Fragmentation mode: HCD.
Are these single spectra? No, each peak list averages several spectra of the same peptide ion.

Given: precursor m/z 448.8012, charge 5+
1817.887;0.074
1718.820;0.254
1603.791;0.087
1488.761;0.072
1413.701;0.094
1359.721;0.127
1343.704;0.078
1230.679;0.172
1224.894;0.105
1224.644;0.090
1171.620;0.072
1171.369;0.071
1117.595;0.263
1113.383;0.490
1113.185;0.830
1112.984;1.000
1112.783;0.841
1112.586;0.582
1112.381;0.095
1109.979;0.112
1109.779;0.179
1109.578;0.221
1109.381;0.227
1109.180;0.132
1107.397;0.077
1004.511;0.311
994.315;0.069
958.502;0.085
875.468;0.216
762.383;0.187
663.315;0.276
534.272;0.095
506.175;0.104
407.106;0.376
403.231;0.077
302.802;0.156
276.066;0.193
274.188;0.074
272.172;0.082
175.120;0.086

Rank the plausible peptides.
#1 C[Carbamidomethyl]DM[Oxidation]VDDEELLELVEMEVR	0.99

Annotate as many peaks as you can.
175.12,y1
274.19,y2
403.23,y3
534.27,y4
663.32,y5
762.38,y6
875.47,y7
1004.51,y8
1117.60,y9
1230.68,y10
1359.72,y11
1488.76,y12
1603.79,y13
1718.82,y14
1817.89,y15
276.07,b2

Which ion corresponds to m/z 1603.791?
The ion y13 accounts for m/z 1603.791: the last 13 residues (DEELLELVEMEVR), charge 1+.

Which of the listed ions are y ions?
y1, y2, y3, y4, y5, y6, y7, y8, y9, y10, y11, y12, y13, y14 and y15.

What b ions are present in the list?
b2.